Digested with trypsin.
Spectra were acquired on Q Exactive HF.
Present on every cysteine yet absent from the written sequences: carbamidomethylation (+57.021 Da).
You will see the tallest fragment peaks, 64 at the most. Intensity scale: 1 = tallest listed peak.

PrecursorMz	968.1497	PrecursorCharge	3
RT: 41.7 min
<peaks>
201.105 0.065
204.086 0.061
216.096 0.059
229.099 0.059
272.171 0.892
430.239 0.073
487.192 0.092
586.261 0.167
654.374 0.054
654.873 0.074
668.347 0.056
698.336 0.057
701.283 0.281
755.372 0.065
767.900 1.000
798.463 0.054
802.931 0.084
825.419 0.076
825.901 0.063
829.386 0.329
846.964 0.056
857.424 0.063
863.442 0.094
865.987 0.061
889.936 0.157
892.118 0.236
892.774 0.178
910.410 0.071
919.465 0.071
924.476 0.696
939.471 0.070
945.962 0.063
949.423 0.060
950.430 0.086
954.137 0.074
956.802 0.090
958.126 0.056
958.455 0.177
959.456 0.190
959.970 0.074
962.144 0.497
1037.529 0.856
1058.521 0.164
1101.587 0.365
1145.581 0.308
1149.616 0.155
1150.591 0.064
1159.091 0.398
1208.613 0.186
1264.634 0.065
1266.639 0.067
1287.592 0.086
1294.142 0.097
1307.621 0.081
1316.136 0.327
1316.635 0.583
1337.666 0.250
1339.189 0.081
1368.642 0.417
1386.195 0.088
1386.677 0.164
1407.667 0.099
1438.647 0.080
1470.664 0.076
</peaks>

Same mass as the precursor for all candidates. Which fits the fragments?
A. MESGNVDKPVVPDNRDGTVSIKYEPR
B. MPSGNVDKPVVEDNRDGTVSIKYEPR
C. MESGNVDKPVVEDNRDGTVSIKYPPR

MPSGNVDKPVVEDNRDGTVSIKYEPR, labeled B. Tally of matched b and y ions: 8 for A, 21 for B and 3 for C.

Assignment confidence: 0.99
Labelled peaks:
* 272.171 = y2
* 1149.616 = y10
* 1264.634 = y11
* 767.900 = y13++
* 825.419 = y14++
* 889.936 = y15++
* 939.471 = y16++
* 1037.529 = y18++
* 1101.587 = y19++
* 1159.091 = y20++
* 1208.613 = y21++
* 1294.142 = y23++
* 1337.666 = y24++
* 892.118 = y24+++
* 1386.195 = y25++
* 229.099 = b2
* 487.192 = b5
* 586.261 = b6
* 701.283 = b7
* 829.386 = b8
* 1368.642 = b13
* 1316.136 = b24++
* 1150.591 = y20-NH3++
* 1307.621 = b24-NH3++
* 201.105 = a2
* 962.144 = prec-H2O+++
* 1316.635 = b24++ 13C